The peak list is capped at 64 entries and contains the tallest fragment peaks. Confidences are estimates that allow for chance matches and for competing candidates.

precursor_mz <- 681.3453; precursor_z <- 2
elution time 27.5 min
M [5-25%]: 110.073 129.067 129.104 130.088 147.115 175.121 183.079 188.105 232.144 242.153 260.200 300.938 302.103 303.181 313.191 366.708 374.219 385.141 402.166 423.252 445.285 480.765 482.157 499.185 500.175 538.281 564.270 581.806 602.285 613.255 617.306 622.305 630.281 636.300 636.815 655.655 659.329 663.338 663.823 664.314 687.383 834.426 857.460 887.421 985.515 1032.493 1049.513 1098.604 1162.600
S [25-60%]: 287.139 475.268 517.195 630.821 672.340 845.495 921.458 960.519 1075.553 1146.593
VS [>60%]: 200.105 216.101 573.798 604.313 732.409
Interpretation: TNADDIKETAAGR, 99%
PTMs: none
Molecular formula: C54H92N18O23
Calculated monoisotopic mass: 1360.6583 Da
Explained intensity: 63%
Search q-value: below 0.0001
From protein: Peptide ABC transporter substrate-binding protein (KII88_08875, A0AB35G295)
Residues: 277-289
Observed mass: 1360.676 Da
Annotated peaks: y1 175.121; y2 232.144; y3 303.181; y4 374.219; y5 475.268; y6 604.313; y7 732.409; y7²⁺ 366.708; y8 845.495; y8²⁺ 423.252; y9 960.519; y9²⁺ 480.765; y10 1075.553; y10²⁺ 538.281; y11 1146.593; y11²⁺ 573.798; y12²⁺ 630.821; b2 216.101; b3 287.139; b4 402.166; b5 517.195; b6 630.281; b8 887.421; y12-NH3²⁺ 622.305; b4-NH3 385.141; b5-H2O 499.185; b6-NH3 613.255; a2 188.105; a6 602.285; precursor-H2O²⁺ 672.340; int(AG) 129.067; int(ADD) 302.103
Apparently also in the isolation window: AQLQSM(+15.99)NQNAIK (2+, m/z 681.36): y1 147.115; b2 200.105; y2 260.200; b3 313.191; y4 445.285; y6 687.383; y7 834.426; y8 921.458; y9 1049.513; y10 1162.600

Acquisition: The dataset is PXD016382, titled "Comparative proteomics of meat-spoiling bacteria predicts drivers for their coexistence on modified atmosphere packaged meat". Digestion protease: trypsin. Which instrument and fragmentation? Q Exactive HF-X and HCD.